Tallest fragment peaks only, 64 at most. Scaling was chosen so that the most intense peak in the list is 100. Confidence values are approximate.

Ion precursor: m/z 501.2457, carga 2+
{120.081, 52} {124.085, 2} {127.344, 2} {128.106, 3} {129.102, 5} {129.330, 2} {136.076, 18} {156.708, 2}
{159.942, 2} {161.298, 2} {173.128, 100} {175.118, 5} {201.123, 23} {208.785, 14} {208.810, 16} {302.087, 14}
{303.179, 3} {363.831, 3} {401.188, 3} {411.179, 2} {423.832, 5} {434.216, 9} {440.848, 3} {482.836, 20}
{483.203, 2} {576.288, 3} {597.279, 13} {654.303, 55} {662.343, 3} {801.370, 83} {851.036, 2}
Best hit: SLFGYQMR (prob. 0.99)
Elemental formula: C45H68N12O12S
Calculated mass: 1000.4800 Da
Precursor mass error: -3.2 ppm
Explained intensity: 77%
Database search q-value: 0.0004
Observed mass: 1000.477 Da
Marked peaks:
| m/z | ion |
|---|---|
| 173.13 | a2 |
| 801.37 | y6 |
| 654.30 | y5 |
| 120.08 | imm F |
| 201.12 | b2 |
| 136.08 | imm Y |
| 597.28 | y4 |
| 434.22 | y3 |
| 175.12 | y1 |
| 401.19 | y6^2 |

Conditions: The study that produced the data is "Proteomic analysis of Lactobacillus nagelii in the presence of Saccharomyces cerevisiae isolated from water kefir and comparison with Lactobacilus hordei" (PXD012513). Experimental condition: organism: Liquorilactobacillus hordei; strain: TMW 1.1822; material: whole culture cells; treatment: none (single culture); time: 10 hour; medium: water kefir medium. Cleaved with trypsin. Mass spectrometer Q Exactive HF, fragmentation HCD.